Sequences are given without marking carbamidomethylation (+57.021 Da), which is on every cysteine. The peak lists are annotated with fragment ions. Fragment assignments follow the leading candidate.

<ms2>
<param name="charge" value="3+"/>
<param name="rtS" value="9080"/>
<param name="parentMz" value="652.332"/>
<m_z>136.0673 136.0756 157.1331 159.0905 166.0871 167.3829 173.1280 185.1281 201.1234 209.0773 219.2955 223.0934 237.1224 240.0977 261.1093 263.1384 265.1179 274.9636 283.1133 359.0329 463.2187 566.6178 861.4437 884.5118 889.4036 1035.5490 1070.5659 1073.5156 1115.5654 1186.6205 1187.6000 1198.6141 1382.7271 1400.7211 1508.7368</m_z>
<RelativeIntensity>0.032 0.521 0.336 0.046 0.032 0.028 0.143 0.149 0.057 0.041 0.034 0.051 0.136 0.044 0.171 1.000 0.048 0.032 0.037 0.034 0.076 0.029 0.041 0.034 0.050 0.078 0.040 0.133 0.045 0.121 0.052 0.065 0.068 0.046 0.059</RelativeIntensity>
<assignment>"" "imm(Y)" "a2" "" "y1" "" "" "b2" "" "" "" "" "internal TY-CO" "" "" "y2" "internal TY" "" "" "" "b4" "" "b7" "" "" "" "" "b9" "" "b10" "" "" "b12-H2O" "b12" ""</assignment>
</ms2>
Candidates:
#1 AIYDIERPDLITYEPF, 99%
Mods: none | Elemental formula: C92H135N19O28 | Share of listed intensity explained: 69% | Cleavages seen: 8 of 15 | Order not shown by the fragments: A1-I2, Y3-D4, I5-R7, P8-D9, I11-T12, Y13-E14

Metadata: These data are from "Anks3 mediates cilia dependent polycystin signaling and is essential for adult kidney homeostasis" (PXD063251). Sampled organism(s): Mus musculus. Experimental condition: strain: Pkd1 flox/flox; Pax8rtTA; TetOCre; material: primary kidney cell culture; extract: anti-Anks3 immunoprecipitate, 75 kDa gel band. Cleavage enzyme: trypsin. Measured on Q Exactive Plus.